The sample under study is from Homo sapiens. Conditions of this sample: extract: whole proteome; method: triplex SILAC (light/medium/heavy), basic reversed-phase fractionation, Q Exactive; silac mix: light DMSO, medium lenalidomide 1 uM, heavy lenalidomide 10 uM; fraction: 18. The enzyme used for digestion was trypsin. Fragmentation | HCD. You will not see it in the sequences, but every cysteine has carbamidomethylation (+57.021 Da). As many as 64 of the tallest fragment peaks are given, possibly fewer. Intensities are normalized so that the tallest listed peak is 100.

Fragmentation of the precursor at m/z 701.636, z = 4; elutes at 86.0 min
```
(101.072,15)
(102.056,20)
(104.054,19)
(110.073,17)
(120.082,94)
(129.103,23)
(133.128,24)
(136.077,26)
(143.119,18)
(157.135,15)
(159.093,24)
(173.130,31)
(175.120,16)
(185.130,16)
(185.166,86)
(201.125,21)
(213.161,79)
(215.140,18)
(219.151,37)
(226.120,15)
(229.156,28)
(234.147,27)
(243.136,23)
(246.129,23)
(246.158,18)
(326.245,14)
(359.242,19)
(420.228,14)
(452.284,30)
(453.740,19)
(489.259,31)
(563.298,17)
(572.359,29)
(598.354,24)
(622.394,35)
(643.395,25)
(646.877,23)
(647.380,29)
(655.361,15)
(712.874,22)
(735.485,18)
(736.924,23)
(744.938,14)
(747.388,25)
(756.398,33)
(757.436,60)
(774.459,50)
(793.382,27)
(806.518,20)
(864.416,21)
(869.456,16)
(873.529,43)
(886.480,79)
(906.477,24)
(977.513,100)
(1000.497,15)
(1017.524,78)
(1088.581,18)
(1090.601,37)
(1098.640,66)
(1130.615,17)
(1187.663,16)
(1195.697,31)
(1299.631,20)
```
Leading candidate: VLLEEGEAQRLADSPPPQVWQLISK [90%]
Mods: none
Molecular formula: C126H203N33O39
Theoretical neutral mass: 2802.4916 Da
Intensity explained: 38%
Cleavages seen: 11 of 24
Organism: Homo sapiens
Measured neutral mass: 2802.515 Da
Order not fixed by the main ion series: V1-L2, E4-R10, L11-A12, P17-Q18, W20-I23, S24-K25
Ions assigned: 101.072 = imm. Q, 102.056 = imm. E, 129.103 = y_1-H2O, 159.093 = imm. W, 185.166 = a_2, 213.161 = b_2, 234.147 = y_2, 326.245 = b_3, 420.228 = internal-PPPQ, 563.298 = b_10 2+, 598.354 = y_10 2+, 646.877 = y_11 2+, 647.380 = y_11 2+ M+1, 655.361 = b_12 2+, 712.874 = b_13 2+, 747.388 = b_14-H2O 2+, 756.398 = b_14 2+, 757.436 = y_6-NH3, 774.459 = y_6, 873.529 = y_7, 1098.640 = y_9, 1195.697 = y_10